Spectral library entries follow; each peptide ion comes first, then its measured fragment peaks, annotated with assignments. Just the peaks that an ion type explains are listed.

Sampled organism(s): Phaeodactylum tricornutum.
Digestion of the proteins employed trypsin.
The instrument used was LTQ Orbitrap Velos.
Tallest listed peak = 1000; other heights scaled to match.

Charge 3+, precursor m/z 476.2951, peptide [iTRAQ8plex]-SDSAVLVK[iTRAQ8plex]
185.164 -> 124 [internal-VL-CO]
213.159 -> 81 [internal-VL]
451.313 -> 940 [y1]
507.265 -> 143 [b2]
550.381 -> 558 [y2]
576.284 -> 229 [b3-H2O]
594.297 -> 271 [b3]
637.340 -> 232 [a4]
647.321 -> 173 [b4-H2O]
663.462 -> 251 [y3]
665.335 -> 1000 [b4]
764.401 -> 750 [b5]
877.485 -> 181 [b6]
Confidence: almost certain, 99%

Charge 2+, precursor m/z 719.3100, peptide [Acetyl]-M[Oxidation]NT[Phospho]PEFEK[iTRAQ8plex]
190.053 -> 265 [b1]
296.065 -> 54 [internal-NT[Phospho]]
387.132 -> 402 [b3-H3PO4]
451.314 -> 236 [y1]
477.263 -> 160 [y5 2+]
485.114 -> 70 [b3]
518.782 -> 228 [y6-H3PO4 2+]
575.803 -> 510 [y7-H3PO4 2+]
580.355 -> 260 [y2]
624.791 -> 161 [y7 2+]
670.325 -> 1000 [precursor-H3PO4 2+]
711.206 -> 104 [b5]
727.424 -> 232 [y3]
856.450 -> 69 [y4]
953.518 -> 676 [y5]
1150.581 -> 47 [y7-H3PO4]
Confidence: highly likely, 90%

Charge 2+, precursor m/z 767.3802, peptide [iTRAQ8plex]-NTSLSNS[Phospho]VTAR
112.087 -> 128 [imm. R-NH3]
158.091 -> 300 [y1-NH3]
173.091 -> 134 [internal-TA]
175.118 -> 1000 [y1]
229.128 -> 119 [y2-NH3]
246.155 -> 267 [y2]
330.175 -> 172 [y3-NH3]
347.204 -> 199 [y3]
419.250 -> 733 [b1]
446.270 -> 272 [y4]
515.292 -> 229 [y5-H3PO4]
589.326 -> 128 [b3-H2O]
607.325 -> 192 [b3]
629.333 -> 219 [y6-H3PO4]
716.364 -> 290 [y7-H3PO4]
718.384 -> 271 [precursor-H3PO4 2+]
720.419 -> 151 [b4]
807.438 -> 102 [b5]
916.483 -> 362 [y9-H3PO4]
921.483 -> 113 [b6]
1017.535 -> 302 [y10-H3PO4]
Confidence: almost certain, 99%

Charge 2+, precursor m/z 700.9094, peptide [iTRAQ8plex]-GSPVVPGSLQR
112.086 -> 188 [imm. R-NH3]
158.092 -> 193 [y1-NH3]
169.134 -> 134 [internal-PV-CO]
175.119 -> 1000 [y1]
197.127 -> 216 [internal-PV]
242.112 -> 226 [internal-PGS]
286.151 -> 201 [y2-NH3]
341.180 -> 136 [internal-VPGS]
355.197 -> 171 [internal-PGSL]
362.229 -> 601 [b1]
421.264 -> 232 [a2]
431.249 -> 148 [b2-H2O]
449.261 -> 295 [b2]
617.388 -> 202 [a4]
640.339 -> 479 [y6-NH3]
645.380 -> 264 [b4]
657.365 -> 601 [y6]
744.449 -> 184 [b5]
756.440 -> 119 [y7]
952.557 -> 470 [y9]
1039.578 -> 140 [y10]
Confidence: almost certain, 99%